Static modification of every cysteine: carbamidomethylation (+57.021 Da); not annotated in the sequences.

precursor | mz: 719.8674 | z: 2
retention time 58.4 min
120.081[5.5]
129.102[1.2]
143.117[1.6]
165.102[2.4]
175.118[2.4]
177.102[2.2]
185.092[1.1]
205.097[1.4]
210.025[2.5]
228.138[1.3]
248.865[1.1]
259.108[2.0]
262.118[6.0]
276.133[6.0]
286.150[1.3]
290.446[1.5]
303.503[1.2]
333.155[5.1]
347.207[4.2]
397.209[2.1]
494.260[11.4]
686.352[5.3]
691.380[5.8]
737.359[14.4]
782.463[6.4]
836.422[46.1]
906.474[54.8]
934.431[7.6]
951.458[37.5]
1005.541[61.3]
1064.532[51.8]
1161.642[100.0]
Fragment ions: [(737.359, "y6"), (836.422, "y7 +V"), (951.458, "y8 +D"), (1064.532, "y9 +L"), (205.097, "b2 +GF"), (262.118, "b3 +G"), (906.474, "b9"), (129.102, "y1-18"), (934.431, "y8-17"), (177.102, "a2"), (120.081, "imm F")]
Call: GFGILDVGFRDDK, probability 0.99
Elemental formula: C65H99N17O20
Precursor error: -3.5 ppm
Share of listed intensity explained: 50%
Cleavages seen: 7 of 12
Source protein: Photosystem II stability/assembly factor (CHLRE_06g273700v5, A0A2K3DNI1)
Residues: 329-341
Observed mass: 1437.720 Da

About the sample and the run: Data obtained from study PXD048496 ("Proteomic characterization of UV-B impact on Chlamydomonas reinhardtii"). Sample: Chlamydomonas reinhardtii. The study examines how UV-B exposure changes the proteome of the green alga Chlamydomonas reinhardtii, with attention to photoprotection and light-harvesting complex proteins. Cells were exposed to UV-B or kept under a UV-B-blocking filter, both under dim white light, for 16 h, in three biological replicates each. Sample conditions: material: cells, membrane-enriched pellet; treatment: UV-B; time: 16 h; medium: High Salt Medium. For digestion, trypsin was used. Instrument of acquisition: Q Exactive HF.